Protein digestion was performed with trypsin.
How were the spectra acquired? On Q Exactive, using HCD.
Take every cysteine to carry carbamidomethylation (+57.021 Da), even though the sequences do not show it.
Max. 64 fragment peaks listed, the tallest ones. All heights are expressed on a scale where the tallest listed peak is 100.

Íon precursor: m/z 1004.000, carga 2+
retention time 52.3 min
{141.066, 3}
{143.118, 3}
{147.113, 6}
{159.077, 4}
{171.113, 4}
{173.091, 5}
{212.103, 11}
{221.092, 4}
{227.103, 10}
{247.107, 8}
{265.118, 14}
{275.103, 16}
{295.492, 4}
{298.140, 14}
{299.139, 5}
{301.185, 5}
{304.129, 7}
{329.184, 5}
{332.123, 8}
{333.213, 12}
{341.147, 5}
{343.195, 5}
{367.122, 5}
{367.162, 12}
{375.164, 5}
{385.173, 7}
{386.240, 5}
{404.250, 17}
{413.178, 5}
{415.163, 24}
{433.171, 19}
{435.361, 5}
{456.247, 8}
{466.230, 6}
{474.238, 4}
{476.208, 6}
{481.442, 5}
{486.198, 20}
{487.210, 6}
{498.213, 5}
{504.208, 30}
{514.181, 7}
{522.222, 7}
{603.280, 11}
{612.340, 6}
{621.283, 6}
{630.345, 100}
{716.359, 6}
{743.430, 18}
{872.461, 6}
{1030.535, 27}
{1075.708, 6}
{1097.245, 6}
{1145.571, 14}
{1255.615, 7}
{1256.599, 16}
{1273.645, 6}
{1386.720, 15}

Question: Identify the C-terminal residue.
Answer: That is lysine (K).

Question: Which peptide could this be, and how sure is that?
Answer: EYGTAVLQDGTELPEASVK [secure, 99%]

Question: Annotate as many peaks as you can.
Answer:
ion	m/z
y6	630.345
b5-18	504.208
y10	1030.535
b4-18	433.171
y7	743.430
y4	404.250
b2-18	275.103
y12-17	1256.599
y13	1386.720
int PEA	298.140
a2	265.118
y11	1145.571
y3	333.213
b6-18	603.280
int PE	227.103
b3-18	332.123
int VLQD	456.247
b5	522.222
int PEAS	385.173
y12-18	1255.615
y12	1273.645
b7-18	716.359
y1	147.113
y8	872.461
y6-18	612.340
b6	621.283
int GTAV	329.184
y4-18	386.240
int TA	173.091
int GT	159.077
int YG	221.092
int AV	171.113
int GT-18	141.066
int AV-28	143.118

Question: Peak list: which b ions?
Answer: b5 and b6.

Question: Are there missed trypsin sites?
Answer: None present.

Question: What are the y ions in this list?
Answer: y1, y3, y4, y6, y7, y8, y10, y11, y12 and y13.